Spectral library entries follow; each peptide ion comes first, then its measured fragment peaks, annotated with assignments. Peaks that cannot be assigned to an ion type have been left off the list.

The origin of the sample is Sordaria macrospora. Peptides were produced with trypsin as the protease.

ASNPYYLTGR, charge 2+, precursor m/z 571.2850
86.097;2 [imm(L/I)]
87.056;56 [imm(N)]
131.082;6 [a2]
136.076;9 [imm(Y)]
141.065;2 [b2-H2O]
159.076;7 [b2]
175.119;4 [y1]
202.082;3 [internal SN]
232.141;6 [y2]
233.128;18 [internal PY-CO]
255.109;4 [b3-H2O]
261.123;11 [internal PY]
273.118;2 [b3]
305.176;1 [y5++]
315.178;2 [y3-H2O]
333.187;15 [y3]
375.163;2 [internal NPY]
424.186;6 [internal PYY]
435.228;14 [y7++]
446.272;28 [y4]
609.332;58 [y5]
772.396;36 [y6]
852.424;2 [y7-NH3]
869.453;100 [y7]
983.475;4 [y8]
ID confidence: 99%